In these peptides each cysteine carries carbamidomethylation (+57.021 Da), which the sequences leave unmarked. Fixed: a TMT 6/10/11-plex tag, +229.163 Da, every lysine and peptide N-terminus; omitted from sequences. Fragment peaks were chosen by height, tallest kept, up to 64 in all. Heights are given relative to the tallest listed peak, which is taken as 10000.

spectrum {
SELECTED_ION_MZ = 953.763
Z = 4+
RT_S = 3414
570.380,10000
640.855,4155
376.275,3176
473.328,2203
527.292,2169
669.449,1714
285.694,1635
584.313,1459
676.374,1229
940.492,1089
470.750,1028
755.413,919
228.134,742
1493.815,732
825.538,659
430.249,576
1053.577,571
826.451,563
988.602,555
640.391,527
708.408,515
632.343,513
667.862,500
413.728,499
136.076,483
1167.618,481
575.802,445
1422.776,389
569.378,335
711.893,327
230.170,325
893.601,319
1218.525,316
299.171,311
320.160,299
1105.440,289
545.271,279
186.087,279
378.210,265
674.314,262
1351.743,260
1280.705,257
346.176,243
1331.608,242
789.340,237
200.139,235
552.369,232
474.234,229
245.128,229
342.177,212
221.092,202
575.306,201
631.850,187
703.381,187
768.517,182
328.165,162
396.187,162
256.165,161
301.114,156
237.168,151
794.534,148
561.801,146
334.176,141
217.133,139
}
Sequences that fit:
#1 AEPLDANLNLAAAPFTQAEDNSDLIYGVVPPK, probability 0.99
Formula: C166[13C]8H273N39[15N]2O54; Intensity explained: 67%; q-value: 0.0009
Fragment assignments:
376.28,y1 +K
473.33,y2 +P
237.17,y2^2+
570.38,y3 +P
285.69,y3^2+
669.45,y4 +V
768.52,y5 +V
825.54,y6 +G
988.60,y7 +Y
430.25,b2 +AE
640.39,b4 +PL
755.41,b5 +D
826.45,b6 +A
940.49,b7 +N
1053.58,b8 +L
1167.62,b9 +N
1280.71,b10 +L
1351.74,b11 +A
1422.78,b12 +A
1493.82,b13 +A
552.37,y3-H2O
186.09,internal-AN
200.14,internal-NL-CO
217.13,internal-PF-CO
221.09,internal-YG
228.13,internal-NL
245.13,internal-PF
256.17,internal-LAA
299.17,internal-ANL
301.11,internal-DAN
320.16,internal-YGV
328.17,internal-PFT-H2O
334.18,internal-IYG
342.18,internal-NLN
346.18,internal-PFT
474.23,internal-PFTQ
545.27,internal-PFTQA
674.31,internal-PFTQAE
136.08,imm Y
230.17,whole tag

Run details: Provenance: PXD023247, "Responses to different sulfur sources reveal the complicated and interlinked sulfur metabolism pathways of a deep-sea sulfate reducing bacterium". Organism(s): Oceanidesulfovibrio marinus. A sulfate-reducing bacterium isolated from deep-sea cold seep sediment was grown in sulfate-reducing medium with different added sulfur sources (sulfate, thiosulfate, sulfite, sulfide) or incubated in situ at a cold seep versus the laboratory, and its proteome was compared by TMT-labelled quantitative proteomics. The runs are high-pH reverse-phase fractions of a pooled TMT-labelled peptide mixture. The sample: run type: fraction series; strain: CS1; material: cells. Proteins were cut into peptides with trypsin. The spectra come from Q Exactive Plus, and fragmentation was by HCD.